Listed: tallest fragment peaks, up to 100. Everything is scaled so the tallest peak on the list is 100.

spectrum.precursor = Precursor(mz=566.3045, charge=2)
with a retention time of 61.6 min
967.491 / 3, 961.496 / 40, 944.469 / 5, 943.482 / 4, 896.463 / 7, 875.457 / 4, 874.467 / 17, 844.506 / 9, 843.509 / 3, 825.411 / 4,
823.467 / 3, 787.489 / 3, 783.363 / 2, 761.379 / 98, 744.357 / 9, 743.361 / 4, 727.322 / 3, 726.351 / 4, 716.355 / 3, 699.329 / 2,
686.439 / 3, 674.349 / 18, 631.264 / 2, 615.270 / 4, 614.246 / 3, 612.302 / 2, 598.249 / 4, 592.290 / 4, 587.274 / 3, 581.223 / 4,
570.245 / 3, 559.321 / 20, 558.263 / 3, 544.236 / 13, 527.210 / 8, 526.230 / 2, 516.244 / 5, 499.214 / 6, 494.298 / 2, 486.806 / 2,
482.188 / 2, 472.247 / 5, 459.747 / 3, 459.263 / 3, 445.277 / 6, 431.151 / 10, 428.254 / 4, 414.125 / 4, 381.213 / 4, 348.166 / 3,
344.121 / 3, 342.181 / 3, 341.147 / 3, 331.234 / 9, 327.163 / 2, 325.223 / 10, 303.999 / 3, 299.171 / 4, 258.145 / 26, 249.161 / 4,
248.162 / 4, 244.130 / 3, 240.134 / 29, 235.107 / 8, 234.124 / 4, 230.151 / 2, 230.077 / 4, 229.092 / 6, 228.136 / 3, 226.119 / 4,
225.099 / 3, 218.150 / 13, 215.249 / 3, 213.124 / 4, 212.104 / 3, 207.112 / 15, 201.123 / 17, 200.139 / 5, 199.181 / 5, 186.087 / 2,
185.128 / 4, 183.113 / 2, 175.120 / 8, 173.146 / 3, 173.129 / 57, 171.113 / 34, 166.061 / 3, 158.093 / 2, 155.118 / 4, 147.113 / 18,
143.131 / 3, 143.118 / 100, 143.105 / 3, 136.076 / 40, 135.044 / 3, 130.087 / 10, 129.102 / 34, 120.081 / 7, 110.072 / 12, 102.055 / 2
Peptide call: GLSLSDNNLAK [confident]
Modified residues: none
Chemical formula: C47H82N14O18
Mass error: +1.1 ppm
Bond coverage: 9 of 10
Protein match: Aconitate hydratase B (acnB, A0AAI8QH17)
Location: 114-124
Residues the ladder does not order: G1-L2
Peaks accounted for:
y1	147.113
y2	218.150
y3	331.234
y4	445.277
y5	559.321
y6	674.349
y7	761.379
y8	874.467
y9	961.496
b2	171.113
b3	258.145
y1-H2O	129.102
y1-NH3	130.087
y2-H2O	200.139
y2-NH3	201.123
y4-NH3	428.254
y7-NH3	744.357
y9-H2O	943.482
y9-NH3	944.469
y9-H2O++	472.247
b3-H2O	240.134
b8-H2O	783.363
b10-H2O	967.491
a2	143.118
a3	230.151
LA internal	185.128
NL internal	228.136
NN internal	229.092
DN internal	230.077
NLA internal	299.171
DNN internal	344.121
SDNN internal	431.151

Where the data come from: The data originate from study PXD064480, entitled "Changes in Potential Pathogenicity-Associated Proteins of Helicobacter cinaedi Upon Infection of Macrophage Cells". The sample under study is from Helicobacter cinaedi CCUG 18818 = ATCC BAA-847. Sample details: strain: ATCC BAA-847. The protein sample was treated with trypsin for digestion. Mass spectrometer: Q Exactive HF.